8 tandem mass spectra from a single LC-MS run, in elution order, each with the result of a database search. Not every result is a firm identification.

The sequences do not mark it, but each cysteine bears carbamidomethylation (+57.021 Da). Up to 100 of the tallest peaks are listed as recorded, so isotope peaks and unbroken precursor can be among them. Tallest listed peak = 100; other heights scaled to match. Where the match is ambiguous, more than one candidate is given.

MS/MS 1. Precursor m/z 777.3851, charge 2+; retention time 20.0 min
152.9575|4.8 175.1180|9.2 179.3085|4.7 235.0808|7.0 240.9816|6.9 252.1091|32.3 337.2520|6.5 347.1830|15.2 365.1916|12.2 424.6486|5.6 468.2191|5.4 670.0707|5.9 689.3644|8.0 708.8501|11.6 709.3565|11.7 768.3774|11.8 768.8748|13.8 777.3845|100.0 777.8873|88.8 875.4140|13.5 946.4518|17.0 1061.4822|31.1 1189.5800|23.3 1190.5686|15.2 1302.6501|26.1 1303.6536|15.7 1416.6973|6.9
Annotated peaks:
175.12  y1 +R
689.36  y6
875.41  y8 +GE
946.45  y9 +A
1061.48  y10 +D
1189.58  y11 +K
1302.65  y12 +L
1416.70  y13 +N
708.85  y13^2
252.11  b2 +HN
365.19  b3 +L
235.08  b2-NH3
347.18  b3-H2O
768.38  parent-H2O^2
768.87  parent-NH3^2
777.38  parent^2
709.36  y13^2 isotope
777.89  parent^2 isotope
1303.65  y12 isotope
Putative peptide: HNLKDAGEAEEGKR, firm, 99%
Elemental formula: C63H104N22O24; Monoisotopic mass: 1552.7594 Da; Backbone bonds with an ion: 8 of 13; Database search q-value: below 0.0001; Protein match: S-arrestin (SAG, P10523); Taxon: Homo sapiens; Residues the ladder does not order: G7-E8, A9-K13

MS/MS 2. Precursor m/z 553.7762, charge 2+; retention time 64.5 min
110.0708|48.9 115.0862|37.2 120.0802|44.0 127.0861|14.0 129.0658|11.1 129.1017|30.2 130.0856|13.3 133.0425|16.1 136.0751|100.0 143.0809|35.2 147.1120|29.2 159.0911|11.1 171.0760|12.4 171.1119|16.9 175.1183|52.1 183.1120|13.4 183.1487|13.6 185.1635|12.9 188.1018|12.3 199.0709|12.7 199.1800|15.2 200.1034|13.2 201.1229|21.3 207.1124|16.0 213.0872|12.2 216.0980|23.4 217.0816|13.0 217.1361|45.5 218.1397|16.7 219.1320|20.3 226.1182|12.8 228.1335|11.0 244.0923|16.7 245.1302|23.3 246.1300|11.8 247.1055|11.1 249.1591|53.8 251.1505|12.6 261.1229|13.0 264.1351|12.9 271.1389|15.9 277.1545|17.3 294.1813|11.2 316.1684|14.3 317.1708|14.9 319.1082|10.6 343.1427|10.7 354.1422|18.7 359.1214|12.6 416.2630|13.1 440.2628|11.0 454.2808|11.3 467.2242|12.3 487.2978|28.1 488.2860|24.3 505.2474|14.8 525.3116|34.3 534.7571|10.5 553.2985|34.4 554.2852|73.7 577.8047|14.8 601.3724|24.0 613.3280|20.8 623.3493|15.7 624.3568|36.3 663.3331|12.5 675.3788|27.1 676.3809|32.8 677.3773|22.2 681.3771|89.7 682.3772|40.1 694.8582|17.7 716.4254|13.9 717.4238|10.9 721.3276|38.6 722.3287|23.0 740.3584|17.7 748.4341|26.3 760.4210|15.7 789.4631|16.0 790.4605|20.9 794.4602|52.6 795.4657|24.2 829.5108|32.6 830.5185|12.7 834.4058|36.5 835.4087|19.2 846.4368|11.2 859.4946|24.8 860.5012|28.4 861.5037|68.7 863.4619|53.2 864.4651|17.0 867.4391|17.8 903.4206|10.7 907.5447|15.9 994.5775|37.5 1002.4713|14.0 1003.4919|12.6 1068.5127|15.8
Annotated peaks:
175.12  y1 +R
488.29  y4 +EIA
601.37  y5 +I
748.43  y6 +F
863.46  y7 +D
244.09  b2 +NE
359.12  b3 +D
846.44  y7-NH3
216.10  a2
120.08  immonium F
864.47  y7 isotope
Putative peptide: NEDFIEIAR, good, 90%
Elemental formula: C48H75N13O17; Monoisotopic mass: 1105.5404 Da; Backbone bonds with an ion: 5 of 8; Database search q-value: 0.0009; Protein match: Synaptojanin-1 (SYNJ1, O43426); Taxon: Homo sapiens; Residues the ladder does not order: N1-E2, E6-A8
Probable second peptide in the scan: AAQYACSLLGHALQR, charge 3, m/z 553.62; its peaks: b2 143.08, b3 271.14, y3 416.26, y4 487.30, y5 624.36, y6 681.38, y7 794.46, y8 907.54, y9 994.58

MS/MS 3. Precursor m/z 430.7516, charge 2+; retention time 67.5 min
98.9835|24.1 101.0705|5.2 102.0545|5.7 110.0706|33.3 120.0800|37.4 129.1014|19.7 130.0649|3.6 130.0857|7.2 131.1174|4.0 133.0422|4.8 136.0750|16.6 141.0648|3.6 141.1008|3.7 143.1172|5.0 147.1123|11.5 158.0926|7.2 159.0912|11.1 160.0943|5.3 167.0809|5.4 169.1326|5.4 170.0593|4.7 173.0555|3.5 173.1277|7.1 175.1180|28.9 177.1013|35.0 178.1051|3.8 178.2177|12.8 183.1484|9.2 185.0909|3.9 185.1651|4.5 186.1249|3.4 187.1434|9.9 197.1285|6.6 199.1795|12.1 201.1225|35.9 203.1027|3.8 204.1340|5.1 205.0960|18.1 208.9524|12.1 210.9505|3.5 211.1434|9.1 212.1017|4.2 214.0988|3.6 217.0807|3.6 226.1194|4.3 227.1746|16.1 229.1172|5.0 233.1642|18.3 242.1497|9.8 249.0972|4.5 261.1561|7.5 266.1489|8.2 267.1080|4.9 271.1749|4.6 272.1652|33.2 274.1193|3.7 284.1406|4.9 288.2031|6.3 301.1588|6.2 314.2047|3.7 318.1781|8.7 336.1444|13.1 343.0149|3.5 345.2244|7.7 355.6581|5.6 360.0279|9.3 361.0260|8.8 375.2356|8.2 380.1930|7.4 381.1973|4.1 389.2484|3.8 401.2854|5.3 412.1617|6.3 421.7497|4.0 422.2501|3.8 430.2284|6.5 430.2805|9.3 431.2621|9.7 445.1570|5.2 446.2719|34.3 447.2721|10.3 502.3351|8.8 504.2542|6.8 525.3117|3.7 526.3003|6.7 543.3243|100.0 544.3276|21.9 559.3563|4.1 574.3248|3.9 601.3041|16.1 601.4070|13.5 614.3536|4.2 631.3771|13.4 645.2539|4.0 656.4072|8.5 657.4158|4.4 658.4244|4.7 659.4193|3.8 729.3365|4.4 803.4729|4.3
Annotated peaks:
175.12  y1 +R
288.20  y2 +L
375.24  y3 +S
446.27  y4 +A
543.32  y5 +P
272.17  y5^2
656.41  y6 +L
803.47  y7 +F
205.10  b2 +GF
318.18  b3 +L
158.09  y1-NH3
271.17  y2-NH3
525.31  y5-H2O
526.30  y5-NH3
177.10  a2
421.75  parent-H2O^2
120.08  immonium F
178.11  a2 isotope
422.25  parent-H2O^2 isotope
447.27  y4 isotope
544.33  y5 isotope
657.42  y6 isotope
Putative peptide: GFLPASLR, firm, 99%
Elemental formula: C40H65N11O10; Monoisotopic mass: 859.4916 Da; Backbone bonds with an ion: 7 of 7; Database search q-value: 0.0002; Protein match: Peroxisomal ATPase PEX1 (PEX1, O43933); Taxon: Homo sapiens; Residues the ladder does not order: none
Probable second peptide in the scan: LEHWYITGLR, charge 3, m/z 429.90; its peaks: y3 345.22, b3 380.19, y5 559.36, b5 729.34

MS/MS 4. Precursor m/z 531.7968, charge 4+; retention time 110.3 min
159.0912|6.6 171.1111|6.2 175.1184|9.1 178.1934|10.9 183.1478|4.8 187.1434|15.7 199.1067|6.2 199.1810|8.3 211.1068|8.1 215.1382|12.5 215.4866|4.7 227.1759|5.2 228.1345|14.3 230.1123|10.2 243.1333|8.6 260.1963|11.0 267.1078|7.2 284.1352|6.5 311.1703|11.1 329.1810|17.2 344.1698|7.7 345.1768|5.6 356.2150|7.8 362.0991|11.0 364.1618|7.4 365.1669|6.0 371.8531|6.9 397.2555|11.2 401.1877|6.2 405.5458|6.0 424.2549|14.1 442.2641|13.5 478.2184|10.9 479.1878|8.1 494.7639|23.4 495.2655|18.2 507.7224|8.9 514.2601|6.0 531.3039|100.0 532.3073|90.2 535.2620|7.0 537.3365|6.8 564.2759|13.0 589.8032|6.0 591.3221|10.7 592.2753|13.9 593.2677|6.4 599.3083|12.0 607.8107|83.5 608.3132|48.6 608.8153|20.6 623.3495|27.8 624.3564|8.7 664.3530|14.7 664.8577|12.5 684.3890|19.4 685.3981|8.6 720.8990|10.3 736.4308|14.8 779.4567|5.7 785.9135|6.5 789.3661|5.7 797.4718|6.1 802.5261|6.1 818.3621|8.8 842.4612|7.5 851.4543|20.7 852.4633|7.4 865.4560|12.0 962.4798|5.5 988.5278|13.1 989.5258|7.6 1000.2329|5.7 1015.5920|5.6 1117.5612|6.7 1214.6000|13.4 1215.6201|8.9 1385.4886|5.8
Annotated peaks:
260.20  y2 +LK
397.26  y3 +H
623.35  y5 +PE
736.43  y6 +L
851.45  y7 +D
988.53  y8 +H
494.76  y8^2
1117.56  y9 +E
1214.60  y10 +P
607.81  y10^2
405.55  y10^3
664.35  y11^2 +L
720.90  y12^2 +L
228.13  b2 +VQ
329.18  b3 +T
442.26  b4 +L
684.39  b6 +LE
797.47  b7 +L
211.11  b2-NH3
311.17  b3-H2O
424.25  b4-H2O
537.34  b5-H2O
779.46  b7-H2O
187.14  internal TL-CO
199.18  internal LL-CO
215.14  internal TL
227.18  internal LL
230.11  internal QT
243.13  internal LE
267.11  internal EH
356.22  internal LLE
364.16  internal PEH
479.19  internal PEHD
592.28  internal PEHDL
495.27  y8^2 isotope
608.31  y10^2 isotope
608.82  y10^2 2nd isotope
624.36  y5 isotope
664.86  y11^2 isotope
685.40  b6 isotope
852.46  y7 isotope
989.53  y8 isotope
Putative peptide: VQTLLELLPEHDLPEHLK, firm, 99%
Elemental formula: C97H158N24O29; Monoisotopic mass: 2123.1627 Da; Backbone bonds with an ion: 13 of 17; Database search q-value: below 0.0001; Protein match: Lactosylceramide alpha-2,3-sialyltransferase (ST3GAL5, Q9UNP4); Taxon: Homo sapiens; Residues the ladder does not order: V1-Q2, L5-E6, P14-E15, L17-K18

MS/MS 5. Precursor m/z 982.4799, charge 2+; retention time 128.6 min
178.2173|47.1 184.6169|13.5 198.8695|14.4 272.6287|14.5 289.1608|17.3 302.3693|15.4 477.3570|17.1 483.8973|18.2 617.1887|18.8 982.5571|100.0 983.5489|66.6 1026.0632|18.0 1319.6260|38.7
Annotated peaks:
289.16  y2 +NR
1319.63  y11
Putative peptide: WTPFIKDIMEDAIDNR, tentative, 60%

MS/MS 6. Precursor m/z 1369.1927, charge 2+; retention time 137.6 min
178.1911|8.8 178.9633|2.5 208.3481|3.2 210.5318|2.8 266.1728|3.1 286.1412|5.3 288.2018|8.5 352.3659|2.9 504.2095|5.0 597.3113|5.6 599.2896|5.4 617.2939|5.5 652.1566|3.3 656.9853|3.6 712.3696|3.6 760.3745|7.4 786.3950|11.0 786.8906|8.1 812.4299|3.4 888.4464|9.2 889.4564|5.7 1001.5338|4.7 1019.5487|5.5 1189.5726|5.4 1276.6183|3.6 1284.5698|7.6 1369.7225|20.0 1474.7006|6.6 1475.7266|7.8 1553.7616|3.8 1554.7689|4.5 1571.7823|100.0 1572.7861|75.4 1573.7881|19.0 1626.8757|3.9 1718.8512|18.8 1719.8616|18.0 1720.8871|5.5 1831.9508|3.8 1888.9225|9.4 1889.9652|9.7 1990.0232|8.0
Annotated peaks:
288.20  y2 +IR
597.31  y5 +GHD
760.37  y6 +Y
1189.57  y11
1276.62  y12 +S
1474.70  y14 +PT
1571.78  y15 +P
786.40  y15^2
1718.85  y16 +F
1831.95  y17 +L
1888.92  y18 +G
1990.02  y19 +T
1019.55  b10
1553.76  y15-H2O
1554.77  y15-NH3
286.14  b3-H2O
504.21  b5-H2O
617.29  b6-H2O
888.45  b9-H2O
1001.53  b10-H2O
786.89  y15^2 isotope
889.46  b9-H2O isotope
1572.79  y15 isotope
1573.79  y15 2nd isotope
1719.86  y16 isotope
Putative peptide: TTTMSILTGLFPPTSGSATIYGHDIR, good, 90%
Elemental formula: C121H193N31O39S; Monoisotopic mass: 2736.3793 Da; Backbone bonds with an ion: 11 of 25; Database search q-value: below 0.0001; Protein match: ATP-binding cassette sub-family A member 2 (ABCA2, Q9BZC7); Taxon: Homo sapiens; Residues the ladder does not order: T1-L7, P13-T14, G16-I20, G22-D24, I25-R26

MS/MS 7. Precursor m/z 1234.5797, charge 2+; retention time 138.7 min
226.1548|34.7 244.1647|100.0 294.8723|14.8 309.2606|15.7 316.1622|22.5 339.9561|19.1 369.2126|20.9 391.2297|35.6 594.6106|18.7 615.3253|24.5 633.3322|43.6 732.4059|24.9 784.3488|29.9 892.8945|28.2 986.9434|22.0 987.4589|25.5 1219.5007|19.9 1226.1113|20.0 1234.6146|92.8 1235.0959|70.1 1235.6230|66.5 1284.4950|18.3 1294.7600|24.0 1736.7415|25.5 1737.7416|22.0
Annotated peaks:
244.16  y2 +PK
391.23  y3 +F
1736.74  y14
986.94  y16^2 +HV
633.33  b6
732.41  b7 +V
784.35  b14^2
226.15  y2-H2O
615.33  b6-H2O
892.89  b16-NH3^2
1737.74  y14 isotope
Putative peptide: EGPLVHVACCCGNIFSYLFPK, good, 90%
Elemental formula: C111H166N28O30S3; Monoisotopic mass: 2467.1487 Da; Backbone bonds with an ion: 6 of 20; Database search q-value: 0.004; Protein match: H(+)/Cl(-) exchange transporter 3 (CLCN3, P51790); Taxon: Homo sapiens; Residues the ladder does not order: E1-V5, A8-I14, F15-L18, P20-K21

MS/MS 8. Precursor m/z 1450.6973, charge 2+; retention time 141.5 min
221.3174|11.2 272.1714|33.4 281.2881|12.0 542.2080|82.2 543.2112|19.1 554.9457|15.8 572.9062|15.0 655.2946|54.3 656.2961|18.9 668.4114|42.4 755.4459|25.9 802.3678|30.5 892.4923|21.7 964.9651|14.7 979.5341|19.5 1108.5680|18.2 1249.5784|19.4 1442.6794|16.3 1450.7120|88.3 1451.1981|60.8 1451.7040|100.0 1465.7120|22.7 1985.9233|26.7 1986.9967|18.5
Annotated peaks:
272.17  y2 +PR
668.41  y6
755.45  y7 +S
892.49  y8 +H
979.53  y9 +S
1108.57  y10 +E
1465.71  y13 +DEL
964.97  y17^2
1985.92  y18 +G
542.21  b5
655.29  b6 +L
802.37  b7 +F
1249.58  b11
543.21  b5 isotope
656.30  b6 isotope
Putative peptide: [Gln->pyro-Glu]-QDSIDLFLGNYSVDELESHSPLSVPR, firm, 99%
Elemental formula: C128H194N32O45; Monoisotopic mass: 2899.3876 Da; Backbone bonds with an ion: 13 of 25; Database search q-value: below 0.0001; Protein match: Phosphatidylinositol-3-phosphatase SAC1 (SACM1L, Q9NTJ5); Taxon: Homo sapiens; Residues the ladder does not order: Q1-D5, N10-Y11, S12-V13, D14-L16, P21-V24, P25-R26

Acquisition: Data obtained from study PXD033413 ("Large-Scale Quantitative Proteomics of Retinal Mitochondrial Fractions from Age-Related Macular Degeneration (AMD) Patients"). The sample was sourced from Homo sapiens. Recorded for this sample: material: retinal pigment epithelium, organelle-enriched fraction; clinical group: early AMD (Minnesota Grading System stage 2). Cleavage enzyme: trypsin. Spectra from Orbitrap Fusion Lumos.